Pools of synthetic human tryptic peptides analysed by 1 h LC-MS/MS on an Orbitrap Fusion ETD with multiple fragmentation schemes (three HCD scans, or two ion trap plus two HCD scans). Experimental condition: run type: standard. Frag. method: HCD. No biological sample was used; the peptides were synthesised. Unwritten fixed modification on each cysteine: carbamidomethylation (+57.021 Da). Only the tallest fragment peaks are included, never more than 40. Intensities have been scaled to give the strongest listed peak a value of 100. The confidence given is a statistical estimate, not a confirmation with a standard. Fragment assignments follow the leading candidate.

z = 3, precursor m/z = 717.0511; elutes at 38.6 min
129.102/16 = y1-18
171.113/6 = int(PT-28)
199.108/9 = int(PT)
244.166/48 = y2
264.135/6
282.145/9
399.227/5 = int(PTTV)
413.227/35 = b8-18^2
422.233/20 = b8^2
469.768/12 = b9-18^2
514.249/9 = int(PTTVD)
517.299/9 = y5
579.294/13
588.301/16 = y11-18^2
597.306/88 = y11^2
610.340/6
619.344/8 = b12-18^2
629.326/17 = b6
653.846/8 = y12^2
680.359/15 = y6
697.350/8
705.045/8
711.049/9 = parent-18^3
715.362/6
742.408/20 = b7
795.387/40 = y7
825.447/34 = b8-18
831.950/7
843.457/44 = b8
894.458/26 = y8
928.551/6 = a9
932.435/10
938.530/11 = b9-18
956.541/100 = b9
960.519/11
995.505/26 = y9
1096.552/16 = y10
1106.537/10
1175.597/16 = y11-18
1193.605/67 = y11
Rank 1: KLSGDQITLPTTVDYSSVPK, very strong
Elemental formula: C95H157N23O33
Precursor mass error: +0.0 ppm
Matched intensity: 89%
Bonds covered: 11 of 19
Residues the ladder does not order: K1-Q6, S16-V18, P19-K20